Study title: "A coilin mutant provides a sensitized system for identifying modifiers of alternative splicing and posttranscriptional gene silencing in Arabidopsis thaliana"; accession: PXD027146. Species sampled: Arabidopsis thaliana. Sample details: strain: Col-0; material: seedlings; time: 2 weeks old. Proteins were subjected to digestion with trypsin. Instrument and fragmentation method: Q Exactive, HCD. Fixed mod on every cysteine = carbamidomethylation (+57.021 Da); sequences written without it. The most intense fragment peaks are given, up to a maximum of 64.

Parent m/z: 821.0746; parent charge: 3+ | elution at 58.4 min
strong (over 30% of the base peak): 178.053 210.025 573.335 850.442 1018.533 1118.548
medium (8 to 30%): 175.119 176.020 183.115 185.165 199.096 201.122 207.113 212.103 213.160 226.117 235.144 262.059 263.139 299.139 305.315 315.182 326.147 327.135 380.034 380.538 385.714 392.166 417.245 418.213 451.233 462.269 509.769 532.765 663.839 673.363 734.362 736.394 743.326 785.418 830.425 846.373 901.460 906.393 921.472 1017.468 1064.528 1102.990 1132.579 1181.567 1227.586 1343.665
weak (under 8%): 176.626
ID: LVEWKEAFDPNNPANYGVIER (confidence 0.99)
Modifications: none; Chemical formula: C112H165N29O34; Theoretical neutral mass: 2460.2074 Da; Error: -2.2 ppm; Matched intensity: 45%; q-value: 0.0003; Precursor neutral mass: 2460.202 Da
Peak labels:
175.12,y1
185.17,a2
212.10,internal PN
213.16,b2
315.18,internal WK
326.15,internal PNN
417.25,y3
509.77,y9++
573.34,y5
736.39,y6
785.42,b6
850.44,y7
921.47,y8
1018.53,y9
1118.55,b9
1132.58,y10
1343.67,y12